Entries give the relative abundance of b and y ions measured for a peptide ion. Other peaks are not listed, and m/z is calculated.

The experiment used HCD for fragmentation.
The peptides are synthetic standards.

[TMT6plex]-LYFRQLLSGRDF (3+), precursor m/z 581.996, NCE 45
506.32 100 [b2]
343.25 92 [b1]
581.27 44 [y5]
405.25 38 [b4^2]
694.35 32 [y6]
166.09 31 [y1]
653.39 31 [b3]
654.39 28 [b9^2]
582.36 24 [b7^2]
469.28 21 [b5^2]
807.44 20 [y7]
525.82 17 [b6^2]
809.49 15 [b4]
281.11 13 [y2]
935.49 12 [y8]
494.24 10 [y4]
625.88 10 [b8^2]

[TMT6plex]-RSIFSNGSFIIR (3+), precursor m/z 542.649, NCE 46
175.12 100 [y1]
496.28 28 [b7^2]
401.29 24 [y3]
237.16 23 [b2^2]
193.64 22 [b1^2]
539.80 20 [b8^2]
288.20 18 [y2]
692.41 18 [y6]
893.48 17 [y8]
467.77 15 [b6^2]
548.36 15 [y4]
473.30 13 [b2]
635.39 13 [y5]
806.45 13 [y7]
367.23 8 [b4^2]
1078.58 6 [b8]
586.39 5 [b3]
1040.55 5 [y9]
293.70 4 [b3^2]
410.75 4 [b5^2]

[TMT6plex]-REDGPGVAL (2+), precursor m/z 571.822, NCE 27
506.27 100 [b8^2]
470.76 70 [b7^2]
630.34 41 [b3]
513.30 35 [y6]
203.14 20 [y2]
132.10 6 [y1]
421.22 5 [b6^2]
940.50 5 [b7]
456.28 4 [y5]
344.18 2 [b4^2]
386.27 2 [b1]
392.71 2 [b5^2]
687.36 2 [b4]
302.21 1 [y3]
841.44 1 [b6]
1011.54 1 [b8]

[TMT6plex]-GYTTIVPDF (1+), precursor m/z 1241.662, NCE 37
652.35 100 [b4]
765.43 37 [b5]
551.30 31 [b3]
450.26 16 [b2]
287.19 9 [b1]
864.50 9 [b6]
590.32 4 [y5]
378.17 3 [y3]

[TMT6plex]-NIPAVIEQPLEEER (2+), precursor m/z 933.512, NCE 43
344.21 100 [b1]
175.12 26 [y1]
457.30 24 [b2]
1409.73 15 [y12]
304.16 13 [y2]
724.46 11 [b5]
625.39 9 [b4]
772.38 9 [y6]
433.20 7 [y3]
900.44 6 [y7]
1142.57 4 [y9]
837.54 3 [b6]
966.58 3 [b7]
1029.48 3 [y8]
554.35 2 [b3]
562.25 1 [y4]

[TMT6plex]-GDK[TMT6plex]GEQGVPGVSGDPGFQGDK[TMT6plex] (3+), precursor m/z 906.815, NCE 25
871.46 100 [b14^2]
615.35 77 [b8^2]
977.53 66 [y7]
745.38 57 [y13^2]
1229.69 36 [b8]
1489.75 30 [y13]
741.92 20 [b11^2]
489.27 18 [y7^2]
376.28 11 [y1]
785.44 11 [b12^2]
1236.61 11 [y10]
1172.08 9 [b20^2]
548.32 7 [y3]
565.81 7 [b7^2]
1149.57 7 [y9]
1159.11 7 [y19^2]
402.22 5 [b2]
473.27 5 [b5^2]
663.87 5 [b9^2]
676.38 5 [y4]
692.39 5 [b10^2]
813.95 5 [b13^2]
1022.03 5 [b17^2]
1086.06 5 [b18^2]
1741.91 5 [b14]
537.30 2 [b6^2]
823.45 2 [y5]

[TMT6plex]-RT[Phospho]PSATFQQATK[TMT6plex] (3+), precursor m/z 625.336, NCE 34
548.36 100 [y3]
477.32 87 [y2]
676.42 69 [y4]
376.28 46 [y1]
599.79 37 [b8^2]
654.36 37 [y10^2]
663.82 28 [b9^2]
804.48 28 [y5]
284.15 27 [b2^2]
664.34 16 [b3]
951.55 15 [y6]
535.77 10 [b7^2]
1052.59 10 [y7]
1123.63 9 [y8]
1307.72 8 [y10]
462.23 7 [b6^2]
699.34 7 [b10^2]
376.19 6 [b4^2]
562.32 5 [y8^2]
386.27 4 [b1]
411.71 4 [b5^2]
567.29 4 [b2]
605.84 4 [y9^2]
1070.52 4 [b7]
1198.58 4 [b8]
193.64 2 [b1^2]